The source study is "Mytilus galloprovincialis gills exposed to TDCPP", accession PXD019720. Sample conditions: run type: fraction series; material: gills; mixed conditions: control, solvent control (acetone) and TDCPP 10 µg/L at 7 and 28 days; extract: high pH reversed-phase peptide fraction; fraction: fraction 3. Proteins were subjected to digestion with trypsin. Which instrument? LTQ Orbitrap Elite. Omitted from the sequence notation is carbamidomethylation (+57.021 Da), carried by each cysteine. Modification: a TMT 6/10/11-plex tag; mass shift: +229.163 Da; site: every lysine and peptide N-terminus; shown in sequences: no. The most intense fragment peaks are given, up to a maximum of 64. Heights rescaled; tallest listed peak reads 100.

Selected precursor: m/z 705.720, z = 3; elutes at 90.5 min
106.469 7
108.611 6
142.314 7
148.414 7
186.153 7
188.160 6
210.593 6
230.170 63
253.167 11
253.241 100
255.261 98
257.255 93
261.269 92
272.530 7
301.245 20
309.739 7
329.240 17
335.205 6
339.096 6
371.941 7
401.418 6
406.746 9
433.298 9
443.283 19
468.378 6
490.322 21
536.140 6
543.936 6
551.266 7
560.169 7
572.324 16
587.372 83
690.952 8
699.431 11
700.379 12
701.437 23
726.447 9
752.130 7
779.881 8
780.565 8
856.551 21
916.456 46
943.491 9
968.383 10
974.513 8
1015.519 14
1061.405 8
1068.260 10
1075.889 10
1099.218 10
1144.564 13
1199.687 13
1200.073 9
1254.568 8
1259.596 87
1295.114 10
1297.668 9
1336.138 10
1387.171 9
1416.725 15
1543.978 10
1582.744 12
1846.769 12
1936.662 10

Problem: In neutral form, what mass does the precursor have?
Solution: Multiplying (m/z − 1.00728) by 3 gives a neutral mass of 2114.138 Da.

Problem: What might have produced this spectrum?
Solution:
1. VNEQTDVEDIRPGGK | 0.99

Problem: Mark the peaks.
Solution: 230.170: intact tag, 301.245: a1, 329.240: b1, 433.298: y2, 443.283: b2, 490.322: y3, 572.324: b3, 587.372: y4, 700.379: b4, 726.447: y5-NH3, 856.551: y6, 916.456: b6, 1015.519: b7, 1144.564: b8, 1199.687: y9, 1259.596: b9

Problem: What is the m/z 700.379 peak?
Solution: m/z 700.379 = b4; the first 4 residues (VNEQ), charge 1+.

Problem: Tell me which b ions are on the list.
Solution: b1, b2, b3, b4, b6, b7, b8 and b9.